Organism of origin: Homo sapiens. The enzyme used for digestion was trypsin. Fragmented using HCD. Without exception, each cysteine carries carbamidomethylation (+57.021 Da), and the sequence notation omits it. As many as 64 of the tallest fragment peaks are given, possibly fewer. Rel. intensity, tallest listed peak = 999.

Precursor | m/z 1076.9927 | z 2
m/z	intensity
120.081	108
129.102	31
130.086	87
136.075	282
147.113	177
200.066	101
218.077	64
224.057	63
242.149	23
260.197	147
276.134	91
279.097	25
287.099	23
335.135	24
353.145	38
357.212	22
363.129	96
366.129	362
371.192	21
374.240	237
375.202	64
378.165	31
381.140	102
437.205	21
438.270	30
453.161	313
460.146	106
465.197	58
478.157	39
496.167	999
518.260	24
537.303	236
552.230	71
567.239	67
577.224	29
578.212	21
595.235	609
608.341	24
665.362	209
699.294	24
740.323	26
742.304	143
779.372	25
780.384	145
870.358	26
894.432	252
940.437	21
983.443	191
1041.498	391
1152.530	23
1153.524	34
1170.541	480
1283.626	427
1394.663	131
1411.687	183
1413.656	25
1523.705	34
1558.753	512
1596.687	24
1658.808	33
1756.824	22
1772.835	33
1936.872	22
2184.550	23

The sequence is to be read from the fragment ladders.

The precursor appears at m/z 1076.9927 with charge 2+; its neutral mass is 2151.971 Da.

Beginning at water plus a proton (19.018), read the y ions from the C-terminus:
y1 147.113: +128.095 = K
y2 260.197: +113.084 = L/I
y3 374.240: +114.043 = N
y4 537.303: +163.063 = Y
y5 608.341: +71.038 = A
y6 665.362: +57.021 = G
y7 780.384: +115.022 = D
y8 894.432: +114.048 = N
y9 1041.498: +147.066 = F
y10 1170.541: +129.043 = E
y11 1283.626: +113.085 = L/I
y12 1411.687: +128.061 = Q
y13 1558.753: +147.066 = F
y15 1772.835: +214.082 = tentatively D + V, order unknown
Step from the last y ion to MH+: 380.14 = an unassigned stretch

b series, N-terminal residue first, counted from a proton (1.007):
b2 218.077: +217.070 = tentatively C(+57.02) + G, order unknown
b3 381.140: +163.063 = Y
b4 496.167: +115.027 = D
b5 595.235: +99.068 = V
b6 742.304: +147.069 = F
b7 870.358: +128.054 = Q
b8 983.443: +113.085 = L/I

What the steps support is <217.070>YDVFQLEFNDGAYNLK; they leave the rest open. L stands for leucine or isoleucine, which have the same mass.

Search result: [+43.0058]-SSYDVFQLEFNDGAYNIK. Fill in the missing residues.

- [+43.0058]-SS: calculated 217.070, observed 217.070
Peptide mass: 2151.975 Da (calculated).

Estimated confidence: confident
Assignments: {"imm(F)": 120.081, "y(1)-H2O": 129.102, "y(1)-NH3": 130.086, "imm(Y)": 136.075, "y(1)": 147.113, "b(2)-H2O": 200.066, "b(2)": 218.077, "QL internal": 242.149, "y(2)": 260.197, "FQ internal": 276.134, "YD internal": 279.097, "NDG internal": 287.099, "a(3)": 353.145, "y(3)-NH3": 357.212, "b(3)-H2O": 363.129, "SYD internal": 366.129, "QLE internal": 371.192, "y(3)": 374.240, "VFQ internal": 375.202, "YDV internal": 378.165, "b(3)": 381.140, "SYDV internal": 465.197, "b(4)-H2O": 478.157, "b(4)": 496.167, "FQLE internal": 518.260, "y(4)": 537.303, "a(5)": 567.239, "b(5)-H2O": 577.224, "b(5)": 595.235, "y(5)": 608.341, "y(6)": 665.362, "b(6)": 742.304, "y(7)": 780.384, "b(7)": 870.358, "y(8)": 894.432, "b(8)": 983.443, "y(9)": 1041.498, "y(10)-H2O": 1152.530, "y(10)-NH3": 1153.524, "y(10)": 1170.541, "y(11)": 1283.626, "y(12)-NH3": 1394.663, "y(12)": 1411.687, "y(13)": 1558.753, "y(15)": 1772.835}